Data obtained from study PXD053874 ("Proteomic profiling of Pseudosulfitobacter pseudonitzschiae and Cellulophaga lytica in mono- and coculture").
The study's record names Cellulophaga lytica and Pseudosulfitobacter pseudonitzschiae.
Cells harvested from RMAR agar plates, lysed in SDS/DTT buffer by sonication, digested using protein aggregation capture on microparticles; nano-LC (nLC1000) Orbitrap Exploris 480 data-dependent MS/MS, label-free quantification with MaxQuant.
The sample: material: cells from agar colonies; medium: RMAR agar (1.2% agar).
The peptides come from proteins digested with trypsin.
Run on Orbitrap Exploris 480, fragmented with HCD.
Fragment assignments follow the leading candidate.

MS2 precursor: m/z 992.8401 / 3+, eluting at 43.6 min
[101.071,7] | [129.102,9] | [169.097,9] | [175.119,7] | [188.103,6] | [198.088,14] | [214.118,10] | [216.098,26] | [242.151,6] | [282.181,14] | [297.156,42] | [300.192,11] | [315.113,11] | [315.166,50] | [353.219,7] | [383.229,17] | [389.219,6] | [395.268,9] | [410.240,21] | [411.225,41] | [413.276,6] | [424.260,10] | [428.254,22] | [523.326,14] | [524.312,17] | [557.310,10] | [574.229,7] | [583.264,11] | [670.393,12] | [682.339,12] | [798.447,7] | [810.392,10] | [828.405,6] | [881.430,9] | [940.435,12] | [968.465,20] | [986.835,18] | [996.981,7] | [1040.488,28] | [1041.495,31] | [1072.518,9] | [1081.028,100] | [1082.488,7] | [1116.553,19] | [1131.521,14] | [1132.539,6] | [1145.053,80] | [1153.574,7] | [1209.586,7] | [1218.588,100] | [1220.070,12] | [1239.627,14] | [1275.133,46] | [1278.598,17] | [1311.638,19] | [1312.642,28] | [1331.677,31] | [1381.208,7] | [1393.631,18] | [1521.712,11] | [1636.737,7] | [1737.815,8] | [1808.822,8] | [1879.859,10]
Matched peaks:
mz,ion
175.119,y1 +R
583.264,y4 +MNY
682.339,y5 +V
810.392,y6 +Q
881.430,y7 +A
968.465,y8 +S
1131.521,y9 +Y
1278.598,y10 +F
1393.631,y11 +D
1521.712,y12 +K
1636.737,y13 +D
1737.815,y14 +T
1808.822,y15 +A
1879.859,y16 +A
940.435,y16^2
996.981,y17^2 +I
1081.028,y19^2 +PA
1116.553,y20^2 +A
1145.053,y21^2 +G
1218.588,y22^2 +F
1275.133,y23^2 +L
1331.677,y24^2 +L
1381.208,y25^2 +V
216.098,b2 +QS
315.166,b3 +V
428.254,b4 +L
1072.518,y19-NH3^2
1209.586,y22-H2O^2
198.088,b2-H2O
297.156,b3-H2O
410.240,b4-H2O
411.225,b4-NH3
523.326,b5-H2O
524.312,b5-NH3
670.393,b6-H2O
798.447,b8-H2O
1311.638,b25-NH3^2
101.071,a1
188.103,a2
986.835,precursor-H2O^3
169.097,int AP
282.181,int PAI
300.192,int SVL
353.219,int APAI
389.219,int LFGA
413.276,int SVLL
Top candidate: QSVLLFGAPAIAATDKDFYSAQVMNYR (prob. 99%)
Molecular formula: C135H206N34O40S
Theoretical neutral mass: 2975.4851 Da
Precursor error: +4.5 ppm
Intensity explained: 81%
Backbone bonds with an ion: 22 of 26
Source protein: Peptidase M16 domain protein (Celly_2535, F0RIK8)
Position in protein: 753-779
Precursor neutral mass: 2975.498 Da
Residues the ladder does not order: Q1-S2, P9-A10, M24-Y26